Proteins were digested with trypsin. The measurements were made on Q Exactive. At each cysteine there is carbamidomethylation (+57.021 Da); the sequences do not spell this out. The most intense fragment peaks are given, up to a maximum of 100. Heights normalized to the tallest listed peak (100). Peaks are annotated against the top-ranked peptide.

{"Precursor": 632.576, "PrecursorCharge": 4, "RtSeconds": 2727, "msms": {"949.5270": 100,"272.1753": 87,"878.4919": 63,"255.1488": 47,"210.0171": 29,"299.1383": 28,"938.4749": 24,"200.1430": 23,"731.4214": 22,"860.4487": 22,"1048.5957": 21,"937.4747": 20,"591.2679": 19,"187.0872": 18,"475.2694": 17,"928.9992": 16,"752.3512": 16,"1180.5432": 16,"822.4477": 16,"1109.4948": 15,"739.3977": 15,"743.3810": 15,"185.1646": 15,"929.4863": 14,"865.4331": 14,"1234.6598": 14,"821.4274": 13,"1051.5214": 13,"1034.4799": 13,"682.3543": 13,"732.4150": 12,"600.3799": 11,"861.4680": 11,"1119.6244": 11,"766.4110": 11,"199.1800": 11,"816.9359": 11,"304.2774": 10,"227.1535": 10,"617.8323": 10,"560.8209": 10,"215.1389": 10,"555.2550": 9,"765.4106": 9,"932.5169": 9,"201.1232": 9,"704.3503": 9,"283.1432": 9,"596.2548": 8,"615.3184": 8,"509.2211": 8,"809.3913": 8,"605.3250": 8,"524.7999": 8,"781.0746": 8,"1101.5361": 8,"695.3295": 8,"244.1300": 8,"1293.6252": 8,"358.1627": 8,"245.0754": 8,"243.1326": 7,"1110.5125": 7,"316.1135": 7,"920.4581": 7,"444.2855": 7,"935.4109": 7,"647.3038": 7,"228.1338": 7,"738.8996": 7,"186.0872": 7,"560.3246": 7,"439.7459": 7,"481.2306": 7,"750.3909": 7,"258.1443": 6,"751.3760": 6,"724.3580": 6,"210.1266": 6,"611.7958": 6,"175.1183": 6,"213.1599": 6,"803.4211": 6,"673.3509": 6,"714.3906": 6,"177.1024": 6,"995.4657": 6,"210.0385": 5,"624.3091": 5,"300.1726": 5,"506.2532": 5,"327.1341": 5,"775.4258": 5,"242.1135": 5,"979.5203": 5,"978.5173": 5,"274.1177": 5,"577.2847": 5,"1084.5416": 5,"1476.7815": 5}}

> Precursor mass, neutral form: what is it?
In daltons, 2526.275, from (m/z − 1.00728) × 4.

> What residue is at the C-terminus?
Lysine, symbol K.

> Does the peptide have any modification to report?
None.

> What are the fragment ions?
444.29 y4
600.38 y5
731.42 y6
878.49 y7
439.75 y7++
949.53 y8
475.27 y8++
1048.60 y9
524.80 y9++
1119.62 y10
560.32 y10++
1234.66 y11
617.83 y11++
682.35 y12++
1476.78 y13
738.90 y13++
816.94 y15++
860.45 y16++
929.00 y17++
743.38 y20+++
781.07 y21+++
300.17 b2
1051.52 b9
1293.63 b11
714.39 y6-NH3
861.47 y7-NH3
932.52 y8-NH3
673.35 y12-H2O++
920.46 y17-NH3++
935.41 b8-NH3
1034.48 b9-NH3
272.18 a2
185.16 int(VL-CO)
186.09 int(GQ)
201.12 int(TV)
213.16 int(VL)
215.14 int(LE-CO)
243.13 int(LE)
244.13 int(SGV)
245.08 int(ED)
316.11 int(EDA)
358.16 int(LED)
506.25 int(AFMR)
509.22 int(GQWH)

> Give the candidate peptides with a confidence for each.
WIGQWHSGVLEDAVAFMRPTVK
Confidence in the match: very high, 99%
Other possibilities: none in contention